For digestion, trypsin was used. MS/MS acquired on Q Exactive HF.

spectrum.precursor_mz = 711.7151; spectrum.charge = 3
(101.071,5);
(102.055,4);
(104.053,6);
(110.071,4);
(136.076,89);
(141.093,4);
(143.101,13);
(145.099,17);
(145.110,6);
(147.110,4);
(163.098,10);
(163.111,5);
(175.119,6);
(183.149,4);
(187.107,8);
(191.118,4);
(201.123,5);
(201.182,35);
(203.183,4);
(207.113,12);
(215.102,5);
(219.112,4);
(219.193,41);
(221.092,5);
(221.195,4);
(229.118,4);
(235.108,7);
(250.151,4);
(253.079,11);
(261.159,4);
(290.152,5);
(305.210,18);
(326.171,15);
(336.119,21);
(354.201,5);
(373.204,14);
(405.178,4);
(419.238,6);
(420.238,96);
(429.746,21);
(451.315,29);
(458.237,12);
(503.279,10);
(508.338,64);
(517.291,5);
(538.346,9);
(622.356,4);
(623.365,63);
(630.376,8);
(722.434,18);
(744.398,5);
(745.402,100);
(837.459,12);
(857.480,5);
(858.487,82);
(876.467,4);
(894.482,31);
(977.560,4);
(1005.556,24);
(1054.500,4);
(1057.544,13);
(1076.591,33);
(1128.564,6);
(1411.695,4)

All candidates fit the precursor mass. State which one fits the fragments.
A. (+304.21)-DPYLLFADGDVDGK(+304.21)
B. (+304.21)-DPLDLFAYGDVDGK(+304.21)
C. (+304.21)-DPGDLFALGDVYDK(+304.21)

(+304.21)-DPLDLFAYGDVDGK(+304.21) (B). Matching b and y ions: 10 for A, 16 for B and 3 for C.

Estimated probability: 0.99
Peaks accounted for: 136.076: imm Y, 187.107: DV-CO internal, 191.118: FA-CO internal, 201.123: LD-CO internal, 207.113: AY-CO internal, 215.102: DV internal, 219.112: FA internal, 221.092: YG internal, 229.118: LD internal, 235.108: AY internal, 261.159: LF internal, 305.210: tag ion, 326.171: PLD internal, 336.119: YGD internal, 419.238: y5(2+), 420.238: b1, 451.315: y1, 508.338: y2, 517.291: b2, 623.365: y3, 630.376: b3, 722.434: y4, 745.402: b4, 837.459: y5, 858.487: b5, 876.467: y6-H2O, 894.482: y6, 977.560: a6, 1005.556: b6, 1057.544: y7, 1076.591: b7, 1411.695: b10